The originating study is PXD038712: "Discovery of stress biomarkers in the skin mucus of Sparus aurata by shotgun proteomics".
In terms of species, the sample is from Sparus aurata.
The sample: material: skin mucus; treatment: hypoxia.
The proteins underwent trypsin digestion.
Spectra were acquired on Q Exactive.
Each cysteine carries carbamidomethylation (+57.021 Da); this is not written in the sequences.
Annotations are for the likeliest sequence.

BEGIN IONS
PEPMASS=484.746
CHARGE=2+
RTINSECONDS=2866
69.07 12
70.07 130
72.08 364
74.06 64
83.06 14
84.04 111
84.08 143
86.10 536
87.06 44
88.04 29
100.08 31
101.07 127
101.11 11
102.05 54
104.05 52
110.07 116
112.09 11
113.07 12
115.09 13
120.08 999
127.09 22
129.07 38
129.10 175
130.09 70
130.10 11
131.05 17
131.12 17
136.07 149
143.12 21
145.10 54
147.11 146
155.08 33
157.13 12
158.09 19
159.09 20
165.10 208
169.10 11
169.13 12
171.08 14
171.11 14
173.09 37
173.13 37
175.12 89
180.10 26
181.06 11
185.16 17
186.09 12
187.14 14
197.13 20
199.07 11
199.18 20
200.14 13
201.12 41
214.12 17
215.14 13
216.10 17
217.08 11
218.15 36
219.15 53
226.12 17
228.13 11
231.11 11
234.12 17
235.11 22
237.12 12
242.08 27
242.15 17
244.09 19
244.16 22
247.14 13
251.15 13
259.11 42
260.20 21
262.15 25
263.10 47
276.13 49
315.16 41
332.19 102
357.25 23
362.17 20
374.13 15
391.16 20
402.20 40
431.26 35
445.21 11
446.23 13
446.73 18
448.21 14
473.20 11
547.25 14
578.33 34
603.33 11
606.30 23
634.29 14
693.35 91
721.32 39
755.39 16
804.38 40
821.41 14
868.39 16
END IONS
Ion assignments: {"147.11": "y1 +K", "218.15": "y2 +A", "332.19": "y3 +N", "431.26": "y4 +V", "578.33": "y5 +F", "693.35": "y6 +D", "821.41": "y7 +Q", "276.13": "b2 +FQ", "391.16": "b3 +D", "129.10": "y1-H2O", "130.09": "y1-NH3", "200.14": "y2-H2O", "201.12": "y2-NH3", "315.16": "y3-NH3", "804.38": "y7-NH3", "402.20": "y7-H2O^2", "259.11": "b2-NH3", "374.13": "b3-NH3", "362.17": "int. DFV", "72.08": "immonium V", "84.04": "immonium Q-NH3", "84.08": "immonium K-NH3", "87.06": "immonium N", "88.04": "immonium D", "101.07": "immonium Q", "101.11": "immonium K", "120.08": "immonium F"}
Peptide candidates: {"FQDFVNAK": "99%"}
Monoisotopic mass: 967.4763 Da | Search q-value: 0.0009 | Source protein: Rapunzel 5 (rpz5, A0A671W2N1) | Precursor neutral mass: 967.477 Da | Residues whose order the peaks leave open: none